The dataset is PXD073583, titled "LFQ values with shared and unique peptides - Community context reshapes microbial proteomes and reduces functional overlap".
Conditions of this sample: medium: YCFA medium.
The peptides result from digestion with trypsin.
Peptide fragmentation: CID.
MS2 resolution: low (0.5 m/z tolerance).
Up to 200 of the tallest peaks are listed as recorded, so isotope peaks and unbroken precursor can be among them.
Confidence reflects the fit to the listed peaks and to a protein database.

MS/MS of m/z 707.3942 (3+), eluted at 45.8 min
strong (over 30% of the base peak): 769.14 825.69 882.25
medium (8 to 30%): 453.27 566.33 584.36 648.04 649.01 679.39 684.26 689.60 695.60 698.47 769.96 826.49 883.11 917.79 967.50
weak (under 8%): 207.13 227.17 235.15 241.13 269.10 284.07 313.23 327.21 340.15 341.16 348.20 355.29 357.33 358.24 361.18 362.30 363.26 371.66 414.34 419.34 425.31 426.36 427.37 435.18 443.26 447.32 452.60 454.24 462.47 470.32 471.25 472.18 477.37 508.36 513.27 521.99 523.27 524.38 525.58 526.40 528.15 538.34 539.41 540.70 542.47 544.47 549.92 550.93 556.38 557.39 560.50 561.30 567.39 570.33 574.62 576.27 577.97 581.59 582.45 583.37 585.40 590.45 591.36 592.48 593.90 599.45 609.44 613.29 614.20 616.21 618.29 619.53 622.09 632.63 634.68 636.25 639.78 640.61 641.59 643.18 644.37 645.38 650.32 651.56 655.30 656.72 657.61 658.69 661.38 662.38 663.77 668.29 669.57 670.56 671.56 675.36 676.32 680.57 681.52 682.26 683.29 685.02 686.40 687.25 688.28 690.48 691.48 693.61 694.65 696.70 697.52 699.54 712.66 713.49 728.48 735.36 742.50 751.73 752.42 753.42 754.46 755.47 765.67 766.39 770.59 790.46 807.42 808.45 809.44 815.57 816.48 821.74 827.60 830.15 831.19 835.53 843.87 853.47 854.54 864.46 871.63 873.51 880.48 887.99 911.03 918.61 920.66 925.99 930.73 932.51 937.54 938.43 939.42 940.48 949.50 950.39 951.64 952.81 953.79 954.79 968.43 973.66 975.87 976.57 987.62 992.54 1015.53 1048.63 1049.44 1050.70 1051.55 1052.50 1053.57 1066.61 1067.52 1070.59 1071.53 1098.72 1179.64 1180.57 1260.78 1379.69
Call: GGTAAILIEPVGPESGTRPVAK (0.99)
Modifications: none; Formula: C93H158N26O30; Precursor mass error: -1.4 ppm; Source protein: Glutamate-1-semialdehyde 2,1-aminomutase (SAMN02745229_03353, A0A1M6CLG4); Location: 241-262; Species: Butyrivibrio fibrisolvens; Measured neutral mass: 2119.161 Da
Peak assignments: 340.15 (b5-H2O) | 453.27 (b6-H2O) | 454.24 (b6-H2O 13C) | 471.25 (b6) | 472.18 (b6 13C) | 549.92 (y11++) | 566.33 (b7-H2O) | 567.39 (b7-H2O 13C) | 584.36 (b7) | 585.40 (b7 13C) | 599.45 (y12++) | 648.04 (y13++) | 671.56 (y6) | 679.39 (b8-H2O) | 680.57 (b8-H2O 13C) | 697.52 (b8) | 769.14 (y15++) | 815.57 (y8) | 816.48 (y8 13C) | 825.69 (y16++) | 882.25 (y17++) | 917.79 (y18++)